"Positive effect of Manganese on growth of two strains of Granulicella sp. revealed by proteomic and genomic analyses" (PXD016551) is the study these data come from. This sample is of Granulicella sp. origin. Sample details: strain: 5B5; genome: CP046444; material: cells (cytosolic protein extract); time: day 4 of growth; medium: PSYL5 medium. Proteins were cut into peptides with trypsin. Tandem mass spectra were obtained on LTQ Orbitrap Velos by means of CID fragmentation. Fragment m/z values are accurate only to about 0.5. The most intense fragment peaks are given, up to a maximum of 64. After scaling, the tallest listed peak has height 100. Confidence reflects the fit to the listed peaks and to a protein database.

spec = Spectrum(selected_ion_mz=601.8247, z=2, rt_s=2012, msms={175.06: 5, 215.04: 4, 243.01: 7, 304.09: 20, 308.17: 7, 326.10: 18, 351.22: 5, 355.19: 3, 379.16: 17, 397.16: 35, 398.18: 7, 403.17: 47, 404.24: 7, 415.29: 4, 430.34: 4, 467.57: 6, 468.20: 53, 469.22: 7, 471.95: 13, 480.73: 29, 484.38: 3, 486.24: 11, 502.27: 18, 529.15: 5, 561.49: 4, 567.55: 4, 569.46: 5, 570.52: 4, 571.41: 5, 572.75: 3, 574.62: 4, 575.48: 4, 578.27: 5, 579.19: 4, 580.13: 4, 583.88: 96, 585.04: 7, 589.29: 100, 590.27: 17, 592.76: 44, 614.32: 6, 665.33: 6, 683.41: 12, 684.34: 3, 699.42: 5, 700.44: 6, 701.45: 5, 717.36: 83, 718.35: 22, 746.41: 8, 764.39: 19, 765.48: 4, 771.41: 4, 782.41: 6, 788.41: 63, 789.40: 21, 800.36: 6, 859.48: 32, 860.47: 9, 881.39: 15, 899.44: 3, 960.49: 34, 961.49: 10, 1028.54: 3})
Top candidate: ELTAAQSVVER
Confidence in the match: almost certain, 99%
Theoretical neutral mass: 1201.6303 Da | Precursor error: +3.8 ppm | Intensity explained: 75% | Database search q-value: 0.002 | Order taken from the database: E1-L2
Interpreted peaks: {"y1": 175.06, "y2": 304.09, "y3": 403.17, "y4": 502.27, "y5": 589.29, "y6": 717.36, "y7": 788.41, "y8": 859.48, "y8++": 430.34, "y9": 960.49, "y9++": 480.73, "b2": 243.01, "b4": 415.29, "b5": 486.24, "b6": 614.32, "b8": 800.36, "b9": 899.44, "b10": 1028.54, "y6-H2O": 699.42, "y7-NH3": 771.41, "y9-H2O++": 471.95, "b3-H2O": 326.10, "b4-H2O": 397.16, "b5-H2O": 468.20, "b7-H2O": 683.41, "b8-H2O": 782.41, "b9-H2O": 881.39, "a2": 215.04, "precursor-H2O++": 592.76, "y3 isotope": 404.24, "b5-H2O isotope": 469.22, "y5 isotope": 590.27, "y6 isotope": 718.35, "y7 isotope": 789.40, "y8 isotope": 860.47, "y9 isotope": 961.49}